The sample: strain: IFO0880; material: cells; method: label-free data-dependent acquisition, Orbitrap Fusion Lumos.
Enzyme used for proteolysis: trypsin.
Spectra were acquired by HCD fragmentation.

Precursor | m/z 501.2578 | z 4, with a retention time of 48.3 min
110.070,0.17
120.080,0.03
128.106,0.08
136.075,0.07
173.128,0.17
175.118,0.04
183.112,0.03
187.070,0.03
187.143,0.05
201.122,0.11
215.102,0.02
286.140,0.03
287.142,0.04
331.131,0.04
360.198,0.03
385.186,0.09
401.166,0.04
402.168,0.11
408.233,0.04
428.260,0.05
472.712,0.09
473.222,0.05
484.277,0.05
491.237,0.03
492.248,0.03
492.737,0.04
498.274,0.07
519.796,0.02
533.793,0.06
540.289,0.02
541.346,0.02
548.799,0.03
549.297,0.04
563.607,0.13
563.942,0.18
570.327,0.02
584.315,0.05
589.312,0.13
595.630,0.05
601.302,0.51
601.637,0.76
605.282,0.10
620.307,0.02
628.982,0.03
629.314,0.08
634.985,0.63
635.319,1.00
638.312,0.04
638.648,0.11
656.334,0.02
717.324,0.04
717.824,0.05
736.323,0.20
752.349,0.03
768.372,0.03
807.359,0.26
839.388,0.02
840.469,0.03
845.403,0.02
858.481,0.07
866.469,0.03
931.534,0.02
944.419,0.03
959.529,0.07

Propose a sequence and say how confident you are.
VTLVRPGFSTHAMNMGQR, probability 99%

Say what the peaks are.
mz,ion
175.118,y1
360.198,y3
491.237,y4
605.282,y5
736.323,y6
807.359,y7
944.419,y8
472.712,y8^2
717.324,y13^2
563.607,y15^3
601.302,y16^3
634.985,y17^3
201.122,b2
183.112,b2-18
173.128,a2
110.070,imm(H)
120.080,imm(F)
563.942,y15^3 isotope
601.637,y16^3 isotope
635.319,y17^3 isotope
717.824,y13^2 isotope

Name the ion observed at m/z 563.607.
m/z 563.607 is y15^3: the last 15 residues (VRPGFSTHAMNMGQR), charge 3+.

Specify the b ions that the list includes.
b2.

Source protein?
Copper radical oxidase (FGENESH: predicted gene_8.361, A0A0K3CJF1, Rhodotorula toruloides), residues 495 to 512 (other genes whose proteins hold it: 1).

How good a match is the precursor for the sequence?
The expected m/z is 501.2582, making the error -0.8 ppm.